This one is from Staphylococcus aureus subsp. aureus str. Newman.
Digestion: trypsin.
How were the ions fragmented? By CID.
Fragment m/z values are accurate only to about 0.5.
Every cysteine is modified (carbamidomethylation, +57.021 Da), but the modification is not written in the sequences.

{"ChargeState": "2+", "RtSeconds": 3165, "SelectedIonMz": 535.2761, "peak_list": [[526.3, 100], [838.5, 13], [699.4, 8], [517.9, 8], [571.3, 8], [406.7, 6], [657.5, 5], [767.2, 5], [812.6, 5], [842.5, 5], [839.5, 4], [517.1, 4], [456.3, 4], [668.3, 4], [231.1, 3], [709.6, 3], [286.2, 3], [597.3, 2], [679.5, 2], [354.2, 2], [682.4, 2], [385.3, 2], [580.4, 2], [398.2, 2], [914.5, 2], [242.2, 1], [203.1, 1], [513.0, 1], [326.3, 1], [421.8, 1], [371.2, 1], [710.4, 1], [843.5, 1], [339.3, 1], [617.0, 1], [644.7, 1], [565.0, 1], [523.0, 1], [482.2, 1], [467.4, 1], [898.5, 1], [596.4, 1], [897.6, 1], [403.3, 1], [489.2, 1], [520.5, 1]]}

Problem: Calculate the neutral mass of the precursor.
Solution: Result 1068.538 Da; calc: (m/z − 1.00728) × 2.

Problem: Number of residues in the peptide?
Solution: Its length is 9 residues.

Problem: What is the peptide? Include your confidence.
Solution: QEIQDAVMK(+8) - almost certain

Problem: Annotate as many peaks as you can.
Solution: y2 (286.2), y4 (456.3), y5 (571.3), y6 (699.4), y7 (812.6), y7^2 (406.7), b5-NH3 (597.3), b6-NH3 (668.3), parent-H2O^2 (526.3)

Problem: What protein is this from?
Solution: Putative septation protein SpoVG (spoVG, A6QEF1), residues 70 to 78.

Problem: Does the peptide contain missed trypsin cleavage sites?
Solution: No.